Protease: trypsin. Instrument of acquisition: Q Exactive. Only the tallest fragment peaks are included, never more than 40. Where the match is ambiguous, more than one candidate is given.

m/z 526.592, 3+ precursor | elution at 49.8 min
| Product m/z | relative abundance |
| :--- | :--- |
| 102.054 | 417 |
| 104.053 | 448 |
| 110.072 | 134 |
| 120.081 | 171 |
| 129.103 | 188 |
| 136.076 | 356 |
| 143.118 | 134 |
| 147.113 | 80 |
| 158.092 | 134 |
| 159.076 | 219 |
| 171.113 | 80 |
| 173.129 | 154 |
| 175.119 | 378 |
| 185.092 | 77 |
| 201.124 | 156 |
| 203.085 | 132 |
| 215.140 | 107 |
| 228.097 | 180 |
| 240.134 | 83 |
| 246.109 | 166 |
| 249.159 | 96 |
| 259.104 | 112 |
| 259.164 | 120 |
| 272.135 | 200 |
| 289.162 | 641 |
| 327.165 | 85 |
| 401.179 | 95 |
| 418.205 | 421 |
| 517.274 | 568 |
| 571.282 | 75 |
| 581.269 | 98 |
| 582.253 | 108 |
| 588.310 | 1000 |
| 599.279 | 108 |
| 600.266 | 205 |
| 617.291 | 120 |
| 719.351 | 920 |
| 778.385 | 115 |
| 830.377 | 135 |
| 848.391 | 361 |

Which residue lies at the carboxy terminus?
That is arginine (R).

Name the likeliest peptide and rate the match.
TGSLSGNIEMAVENR
How sure: 99%

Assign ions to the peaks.
imm. E = 102.05, imm. M = 104.05, int(AV-28) = 143.12, y1-17 = 158.09, b2 = 159.08, int(AV) = 171.11, int(SL-28) = 173.13, y1 = 175.12, int(SL) = 201.12, int(MA) = 203.09, b3-18 = 228.10, b3 = 246.11, int(SGN) = 259.10, y2-17 = 272.14, y2 = 289.16, y3-17 = 401.18, y3 = 418.21, y4 = 517.27, y5-17 = 571.28, y5 = 588.31, b7-18 = 599.28, b7-17 = 600.27, b7 = 617.29, y6 = 719.35, y7-18 = 830.38, y7 = 848.39

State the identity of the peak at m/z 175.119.
The ion at m/z 175.119 is y1, corresponding to the last residue (R), charge 1+.